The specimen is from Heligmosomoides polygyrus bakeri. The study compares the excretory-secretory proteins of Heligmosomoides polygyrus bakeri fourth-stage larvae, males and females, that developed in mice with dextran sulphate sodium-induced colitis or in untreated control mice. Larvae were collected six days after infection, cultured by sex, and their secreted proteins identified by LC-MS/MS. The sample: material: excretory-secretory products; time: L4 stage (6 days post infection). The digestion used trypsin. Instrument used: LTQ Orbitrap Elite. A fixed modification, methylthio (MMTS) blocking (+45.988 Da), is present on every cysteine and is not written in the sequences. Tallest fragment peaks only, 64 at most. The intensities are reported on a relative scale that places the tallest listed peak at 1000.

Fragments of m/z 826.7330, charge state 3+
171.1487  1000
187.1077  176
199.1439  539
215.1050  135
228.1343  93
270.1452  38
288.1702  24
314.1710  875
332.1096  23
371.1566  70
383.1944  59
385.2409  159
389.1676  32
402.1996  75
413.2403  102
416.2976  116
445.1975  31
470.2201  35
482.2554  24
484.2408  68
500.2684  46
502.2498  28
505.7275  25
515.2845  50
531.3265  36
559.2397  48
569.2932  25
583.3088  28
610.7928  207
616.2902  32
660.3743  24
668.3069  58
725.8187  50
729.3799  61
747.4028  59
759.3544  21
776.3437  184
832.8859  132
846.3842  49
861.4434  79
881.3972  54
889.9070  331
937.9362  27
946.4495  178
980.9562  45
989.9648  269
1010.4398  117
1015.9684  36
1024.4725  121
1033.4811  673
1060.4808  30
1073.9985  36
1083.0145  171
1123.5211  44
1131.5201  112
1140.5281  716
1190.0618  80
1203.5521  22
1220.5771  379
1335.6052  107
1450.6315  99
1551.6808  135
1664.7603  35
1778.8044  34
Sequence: VVDVSSLNLTDDPLCNSEDLRK (prob. 99%)
Modified residues: only the fixed ones | Elemental formula: C102H172N28O39S2 | Calculated monoisotopic mass: 2477.1778 Da | Precursor mass error: -0.2 ppm | Explained intensity: 89% | Bond coverage: 19 of 21 | Precursor neutral mass: 2477.177 Da
Assigned peaks:
171.1487  1000 <a2>
187.1077  176 <int(VS)>
199.1439  539 <b2>
215.1050  135 <int(VD)>
228.1343  93 <int(LN)>
270.1452  38 <unassigned>
288.1702  24 <unassigned>
314.1710  875 <b3>
332.1096  23 <int(TDD)>
371.1566  70 <unassigned>
383.1944  59 <unassigned>
385.2409  159 <unassigned>
389.1676  32 <int(DVSS)>
402.1996  75 <int(SSLN)>
413.2403  102 <b4>
416.2976  116 <y3>
445.1975  31 <unassigned>
470.2201  35 <unassigned>
482.2554  24 <unassigned>
484.2408  68 <unassigned>
500.2684  46 <b5>
502.2498  28 <unassigned>
505.7275  25 <y8^2>
515.2845  50 <unassigned>
531.3265  36 <y4>
559.2397  48 <unassigned>
569.2932  25 <b6-H2O>
583.3088  28 <unassigned>
610.7928  207 <y10^2>
616.2902  32 <unassigned>
660.3743  24 <y5>
668.3069  58 <y11^2>
725.8187  50 <y12^2>
729.3799  61 <unassigned>
747.4028  59 <y6>
759.3544  21 <unassigned>
776.3437  184 <y13^2>
832.8859  132 <y14^2>
846.3842  49 <unassigned>
861.4434  79 <y7>
881.3972  54 <y15-NH3^2>
889.9070  331 <y15^2>
937.9362  27 <y16-NH3^2>
946.4495  178 <y16^2>
980.9562  45 <y17-H2O^2>
989.9648  269 <y17^2>
1010.4398  117 <y8>
1015.9684  36 <unassigned>
1024.4725  121 <y18-H2O^2>
1033.4811  673 <y18^2>
1060.4808  30 <unassigned>
1073.9985  36 <unassigned>
1083.0145  171 <y19^2>
1123.5211  44 <y9>
1131.5201  112 <y20-H2O^2>
1140.5281  716 <y20^2>
1190.0618  80 <y21^2>
1203.5521  22 <y10-NH3>
1220.5771  379 <y10>
1335.6052  107 <y11>
1450.6315  99 <y12>
1551.6808  135 <y13>
1664.7603  35 <y14>
1778.8044  34 <y15>